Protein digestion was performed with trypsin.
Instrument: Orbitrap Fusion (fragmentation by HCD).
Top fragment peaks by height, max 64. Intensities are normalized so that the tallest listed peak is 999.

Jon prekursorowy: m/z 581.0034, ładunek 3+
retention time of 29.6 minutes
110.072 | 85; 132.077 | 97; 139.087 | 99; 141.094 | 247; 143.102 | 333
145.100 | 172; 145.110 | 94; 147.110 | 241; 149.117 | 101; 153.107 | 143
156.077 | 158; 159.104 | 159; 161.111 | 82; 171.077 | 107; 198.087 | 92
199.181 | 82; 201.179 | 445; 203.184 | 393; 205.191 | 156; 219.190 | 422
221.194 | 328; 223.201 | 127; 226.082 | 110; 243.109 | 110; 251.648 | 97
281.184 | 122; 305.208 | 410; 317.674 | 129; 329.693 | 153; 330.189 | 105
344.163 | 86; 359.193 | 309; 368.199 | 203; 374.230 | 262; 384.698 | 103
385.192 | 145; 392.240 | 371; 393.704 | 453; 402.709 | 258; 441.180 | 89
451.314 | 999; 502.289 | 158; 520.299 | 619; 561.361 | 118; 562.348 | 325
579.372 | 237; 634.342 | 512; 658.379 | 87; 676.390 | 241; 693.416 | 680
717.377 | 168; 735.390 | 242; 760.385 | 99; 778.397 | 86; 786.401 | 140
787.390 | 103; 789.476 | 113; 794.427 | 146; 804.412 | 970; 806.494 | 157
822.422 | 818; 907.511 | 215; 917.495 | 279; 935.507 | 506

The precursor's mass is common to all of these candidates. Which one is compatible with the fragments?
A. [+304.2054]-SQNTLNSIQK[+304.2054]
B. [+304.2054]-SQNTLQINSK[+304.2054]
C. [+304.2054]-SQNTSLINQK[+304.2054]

C. Matches among the b and y ions: 6 for A, 5 for B and 10 for C.

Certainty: 0.99
Peak identities: [(451.314, "y1+"), (579.372, "y2+"), (693.416, "y3+"), (806.494, "y4+"), (392.240, "b1+"), (520.299, "b2+"), (634.342, "b3+"), (735.390, "b4+"), (822.422, "b5+"), (935.507, "b6+"), (561.361, "y2-H2O+"), (562.348, "y2-NH3+"), (676.390, "y3-NH3+"), (789.476, "y4-NH3+"), (502.289, "b2-H2O+"), (717.377, "b4-H2O+"), (804.412, "b5-H2O+"), (917.495, "b6-H2O+"), (794.427, "a5+"), (907.511, "a6+"), (243.109, "QN internal"), (305.208, "cleaved tag")]